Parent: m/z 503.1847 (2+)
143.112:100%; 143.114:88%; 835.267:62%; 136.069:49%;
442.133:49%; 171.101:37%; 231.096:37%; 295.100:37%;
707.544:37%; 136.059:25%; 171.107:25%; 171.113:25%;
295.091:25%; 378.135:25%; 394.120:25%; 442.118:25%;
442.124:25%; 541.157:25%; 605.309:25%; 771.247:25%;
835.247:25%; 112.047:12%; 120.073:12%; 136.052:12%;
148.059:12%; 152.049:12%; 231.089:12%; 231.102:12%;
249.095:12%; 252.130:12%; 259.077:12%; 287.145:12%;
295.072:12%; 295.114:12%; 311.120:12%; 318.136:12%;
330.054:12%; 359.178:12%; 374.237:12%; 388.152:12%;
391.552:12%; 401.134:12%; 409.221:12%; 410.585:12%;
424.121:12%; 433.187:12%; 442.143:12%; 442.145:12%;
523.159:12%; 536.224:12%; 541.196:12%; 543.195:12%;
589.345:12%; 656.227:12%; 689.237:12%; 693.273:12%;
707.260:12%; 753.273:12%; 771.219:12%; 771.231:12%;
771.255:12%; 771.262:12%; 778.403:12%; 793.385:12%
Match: GLDDYM(ox)M(ox)E (confidence 90%)
Modified residues: oxidation on M6 and oxidation on M7
Elemental formula: C40H60N8O18S2
Calculated monoisotopic mass: 1004.3467 Da
Error: +8.1 ppm
Matched intensity: 17%
Cleavages seen: 4 of 7
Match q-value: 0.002
Taxon: Chlamydomonas reinhardtii
Ion assignments: y1 148.059; b2 171.113; y2 295.100; y3-CH4SO 378.135; y3-H2O 424.121; y3 442.133; y4-CH4SO 541.196; y5-CH4SO 656.227; y6-CH4SO 771.255; y6 835.247

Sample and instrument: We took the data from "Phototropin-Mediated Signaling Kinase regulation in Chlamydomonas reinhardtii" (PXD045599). This sample is of Chlamydomonas reinhardtii origin. Phosphoproteomics of Chlamydomonas reinhardtii wild type and phototropin mutant cells to find kinases in the phototropin signaling pathway. Cells were dark acclimated and then exposed to blue light. Digest: trypsin. The mass spectrometer used for acquisition was TripleTOF 5600.